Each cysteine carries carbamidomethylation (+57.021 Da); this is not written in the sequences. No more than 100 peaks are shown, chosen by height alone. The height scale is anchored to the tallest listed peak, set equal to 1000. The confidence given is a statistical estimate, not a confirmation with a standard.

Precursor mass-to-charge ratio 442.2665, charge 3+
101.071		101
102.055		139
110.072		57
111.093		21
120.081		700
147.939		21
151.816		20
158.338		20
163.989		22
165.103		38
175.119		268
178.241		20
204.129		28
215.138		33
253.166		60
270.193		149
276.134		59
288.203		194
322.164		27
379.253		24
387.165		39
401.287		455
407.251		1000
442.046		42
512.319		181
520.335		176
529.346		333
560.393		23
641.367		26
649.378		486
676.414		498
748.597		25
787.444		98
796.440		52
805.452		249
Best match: IRHIEFQLLR, near certain, 99%
Theoretical neutral mass: 1323.7775 Da
Error: +0.1 ppm
Intensity explained: 93%
Bond coverage: 8 of 9
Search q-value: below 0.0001
Measured neutral mass: 1323.778 Da
Residues the ladder does not order: I1-R2
Fragment assignments: imm(Q) 101.071, imm(E) 102.055, imm(H) 110.072, imm(F) 120.081, y1 175.119, b3^2+ 204.129, b2-NH3 253.166, b2 270.193, internal FQ 276.134, y2 288.203, a3 379.253, y3 401.287, b3 407.251, y4-NH3 512.319, b4 520.335, y4 529.346, b5 649.378, y5 676.414, y6-H2O 787.444, b6 796.440, y6 805.452

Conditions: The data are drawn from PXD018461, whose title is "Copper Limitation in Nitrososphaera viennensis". In terms of species, the sample is from Nitrososphaera viennensis EN76. Recorded for this sample: strain: EN76; material: cells; treatment: copper limitation (TETA chelator); time: 13 days; extract: TRIzol protein extract. Digestion was done with trypsin. The mass spectrometer was Q Exactive Plus. Note that fragments of known charge are reported as if singly charged.